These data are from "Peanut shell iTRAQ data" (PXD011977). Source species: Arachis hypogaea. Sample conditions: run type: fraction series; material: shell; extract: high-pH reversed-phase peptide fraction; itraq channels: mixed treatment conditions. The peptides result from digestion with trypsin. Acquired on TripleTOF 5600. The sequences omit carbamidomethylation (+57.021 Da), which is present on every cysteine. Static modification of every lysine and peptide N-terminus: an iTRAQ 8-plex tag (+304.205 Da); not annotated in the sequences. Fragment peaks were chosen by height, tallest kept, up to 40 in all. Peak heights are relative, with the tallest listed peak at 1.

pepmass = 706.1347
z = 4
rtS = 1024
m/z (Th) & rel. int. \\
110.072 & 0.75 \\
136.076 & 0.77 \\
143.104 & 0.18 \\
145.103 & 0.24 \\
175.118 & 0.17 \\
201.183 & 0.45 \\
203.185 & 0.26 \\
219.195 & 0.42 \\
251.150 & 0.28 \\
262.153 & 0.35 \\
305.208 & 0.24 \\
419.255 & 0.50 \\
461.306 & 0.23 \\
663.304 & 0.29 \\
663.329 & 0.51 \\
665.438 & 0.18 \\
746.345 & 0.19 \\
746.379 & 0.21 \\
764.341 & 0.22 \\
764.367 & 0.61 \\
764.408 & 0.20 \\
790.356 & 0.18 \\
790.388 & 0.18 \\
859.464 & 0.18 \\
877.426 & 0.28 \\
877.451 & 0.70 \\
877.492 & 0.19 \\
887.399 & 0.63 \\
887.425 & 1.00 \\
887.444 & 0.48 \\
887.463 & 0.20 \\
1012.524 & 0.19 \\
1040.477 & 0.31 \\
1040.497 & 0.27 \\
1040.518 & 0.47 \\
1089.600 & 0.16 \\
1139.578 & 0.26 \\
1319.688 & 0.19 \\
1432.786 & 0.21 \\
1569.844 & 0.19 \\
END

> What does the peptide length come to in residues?
19 residues.

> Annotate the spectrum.
H immonium 110.072
Y immonium 136.076
y1 175.118
internal IH 251.150
y2 262.153
intact tag 305.208
b1 419.255
b3 663.329
b4-H2O 746.345
b4 764.367
y7 790.356
b5 877.451
y8 887.425
a6 1012.524
b6 1040.518
b7 1139.578
y10 1432.786
y11 1569.844

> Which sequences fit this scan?
NEDTLYVIHIKPPQSSESR [secure]